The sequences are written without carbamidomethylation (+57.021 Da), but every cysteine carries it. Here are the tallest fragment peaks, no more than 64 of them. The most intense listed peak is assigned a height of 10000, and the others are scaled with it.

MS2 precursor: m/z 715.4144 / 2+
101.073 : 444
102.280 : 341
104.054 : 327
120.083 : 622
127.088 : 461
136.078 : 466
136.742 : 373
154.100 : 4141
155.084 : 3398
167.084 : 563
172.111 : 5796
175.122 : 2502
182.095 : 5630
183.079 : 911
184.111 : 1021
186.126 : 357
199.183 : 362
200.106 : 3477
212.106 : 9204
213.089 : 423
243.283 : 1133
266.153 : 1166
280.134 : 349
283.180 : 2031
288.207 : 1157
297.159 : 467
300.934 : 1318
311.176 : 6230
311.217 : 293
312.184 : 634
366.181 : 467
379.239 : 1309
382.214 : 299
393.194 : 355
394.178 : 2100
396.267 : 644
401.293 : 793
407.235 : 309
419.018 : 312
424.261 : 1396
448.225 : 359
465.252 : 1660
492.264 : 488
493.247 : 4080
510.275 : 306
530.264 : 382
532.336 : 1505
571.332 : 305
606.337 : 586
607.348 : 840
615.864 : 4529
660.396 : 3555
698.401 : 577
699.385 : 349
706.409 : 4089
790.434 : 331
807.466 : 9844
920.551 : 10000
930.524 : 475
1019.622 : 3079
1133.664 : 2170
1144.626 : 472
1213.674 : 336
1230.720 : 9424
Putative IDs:
  QAPNVLFQMLLR | confident, 99%
PTMs: none
Monoisotopic mass: 1428.7911 Da
Error: +16.1 ppm
Share of listed intensity explained: 80%
Bond coverage: 10 of 11
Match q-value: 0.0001
Peak assignments:
101.073 : 444 "a1"
102.280 : 341 "n/a"
104.054 : 327 "Imm-M"
120.083 : 622 "Imm-F"
127.088 : 461 "n/a"
136.078 : 466 "n/a"
136.742 : 373 "n/a"
154.100 : 4141 "n/a"
155.084 : 3398 "n/a"
167.084 : 563 "n/a"
172.111 : 5796 "a2"
175.122 : 2502 "y1"
182.095 : 5630 "b2-H2O"
183.079 : 911 "b2-NH3"
184.111 : 1021 "int PN-CO"
186.126 : 357 "n/a"
199.183 : 362 "n/a"
200.106 : 3477 "b2"
212.106 : 9204 "int PN"
213.089 : 423 "n/a"
243.283 : 1133 "n/a"
266.153 : 1166 "n/a"
280.134 : 349 "b3-NH3"
283.180 : 2031 "n/a"
288.207 : 1157 "y2"
297.159 : 467 "b3"
300.934 : 1318 "n/a"
311.176 : 6230 "int PNV"
311.217 : 293 "n/a"
312.184 : 634 "n/a"
366.181 : 467 "n/a"
379.239 : 1309 "n/a"
382.214 : 299 "int APNV"
393.194 : 355 "b4-H2O"
394.178 : 2100 "b4-NH3"
396.267 : 644 "n/a"
401.293 : 793 "y3"
407.235 : 309 "n/a"
419.018 : 312 "n/a"
424.261 : 1396 "int PNVL"
448.225 : 359 "n/a"
465.252 : 1660 "n/a"
492.264 : 488 "b5-H2O"
493.247 : 4080 "b5-NH3"
510.275 : 306 "b5"
530.264 : 382 "n/a"
532.336 : 1505 "y4"
571.332 : 305 "int PNVLF"
606.337 : 586 "b6-NH3"
607.348 : 840 "y10-NH3++"
615.864 : 4529 "y10++"
660.396 : 3555 "y5"
698.401 : 577 "n/a"
699.385 : 349 "n/a"
706.409 : 4089 "p-H2O++"
790.434 : 331 "y6-NH3"
807.466 : 9844 "y6"
920.551 : 10000 "y7"
930.524 : 475 "n/a"
1019.622 : 3079 "y8"
1133.664 : 2170 "y9"
1144.626 : 472 "n/a"
1213.674 : 336 "n/a"
1230.720 : 9424 "y10"

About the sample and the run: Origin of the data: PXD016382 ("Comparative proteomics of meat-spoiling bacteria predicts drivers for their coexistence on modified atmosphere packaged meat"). Protease: trypsin. Precursors were fragmented using HCD; instrument: Q Exactive HF-X.